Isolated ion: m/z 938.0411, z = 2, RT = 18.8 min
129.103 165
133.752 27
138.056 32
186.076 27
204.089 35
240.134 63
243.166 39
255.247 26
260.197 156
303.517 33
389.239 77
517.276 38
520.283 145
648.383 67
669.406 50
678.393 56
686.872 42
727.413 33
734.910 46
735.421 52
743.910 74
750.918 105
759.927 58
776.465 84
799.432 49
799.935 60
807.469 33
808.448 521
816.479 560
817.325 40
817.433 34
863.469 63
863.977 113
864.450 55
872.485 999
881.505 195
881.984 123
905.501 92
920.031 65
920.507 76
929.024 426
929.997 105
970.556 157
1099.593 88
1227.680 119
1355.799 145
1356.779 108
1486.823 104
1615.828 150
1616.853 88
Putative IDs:
1. KDKTLLRDEKKMEKL (99%)
Formula: C81H147N23O25S; Precursor mass error: +0.9 ppm; Explained intensity: 76%; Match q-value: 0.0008; Order not shown by the fragments: K1-D2, K3-D8
Marked peaks: 260.197: y2 | 389.239: y3 | 520.283: y4 | 648.383: y5 | 776.465: y6 | 905.501: y7 | 816.479: y13^2 | 970.556: b8 | 1099.593: b9 | 1227.680: b10 | 1355.799: b11 | 678.393: b11^2 | 1486.823: b12 | 743.910: b12^2 | 1615.828: b13 | 808.448: b13^2 | 872.485: b14^2 | 243.166: y2-NH3 | 807.469: y13-H2O^2 | 669.406: b11-H2O^2 | 734.910: b12-H2O^2 | 735.421: b12-NH3^2 | 799.432: b13-H2O^2 | 799.935: b13-NH3^2 | 863.469: b14-H2O^2 | 863.977: b14-NH3^2 | 929.024: prec-H2O^2 | 517.276: int EKKM | 1616.853: b13 iso1

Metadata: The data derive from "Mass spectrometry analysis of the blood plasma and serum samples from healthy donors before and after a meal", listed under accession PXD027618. Sample: Homo sapiens. Experimental condition: material: blood serum; clinical group: healthy; extract: endogenous peptides (below 10 kDa ultrafiltrate, C18 desalted). Undigested sample; no protease applied. Instrument = Q Exactive HF.